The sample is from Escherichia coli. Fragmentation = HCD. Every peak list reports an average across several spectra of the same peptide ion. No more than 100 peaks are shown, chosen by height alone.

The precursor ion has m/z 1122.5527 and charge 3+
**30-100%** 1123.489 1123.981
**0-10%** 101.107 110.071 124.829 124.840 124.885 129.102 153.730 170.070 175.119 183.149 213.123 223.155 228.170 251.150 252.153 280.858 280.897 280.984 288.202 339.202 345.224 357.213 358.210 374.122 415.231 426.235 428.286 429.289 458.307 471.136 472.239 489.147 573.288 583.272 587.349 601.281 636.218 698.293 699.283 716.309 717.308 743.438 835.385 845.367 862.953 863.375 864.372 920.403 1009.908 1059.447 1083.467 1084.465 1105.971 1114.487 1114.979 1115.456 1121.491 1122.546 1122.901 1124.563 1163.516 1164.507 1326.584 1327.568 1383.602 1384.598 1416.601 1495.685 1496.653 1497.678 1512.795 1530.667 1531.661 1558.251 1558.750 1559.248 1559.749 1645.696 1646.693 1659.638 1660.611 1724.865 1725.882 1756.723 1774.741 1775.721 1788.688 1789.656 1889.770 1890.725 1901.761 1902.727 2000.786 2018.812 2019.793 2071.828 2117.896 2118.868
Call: HLPDEFDDYVANPKPN[Deamidated]GYQSIHTVVLGPGGK
Reliability: 0.90
Other contenders: n/a
Chemical formula: C152H225N39O48; Monoisotopic mass: 3364.6364 Da; Cleavages seen: 6 of 30; Protein match: GTP pyrophosphokinase (relA, P0AG20); Protein's organism: Escherichia coli
Peak assignments: 101.107 immonium K, 110.071 immonium H, 129.102 y1-H2O, 223.155 a2, 251.150 b2, 252.153 b2 M+1, 358.210 y4, 415.231 y5, 862.953 y17^2, 1122.546 parent^3, 1416.601 b12, 1496.653 b13-NH3, 1497.678 b13-NH3 M+1, 1512.795 y15, 1558.251 y29^2, 1558.750 y29^2 M+1, 1559.248 y29^2 M+2, 1559.749 y29^2 M+3, 1724.865 y17, 1725.882 y17 M+1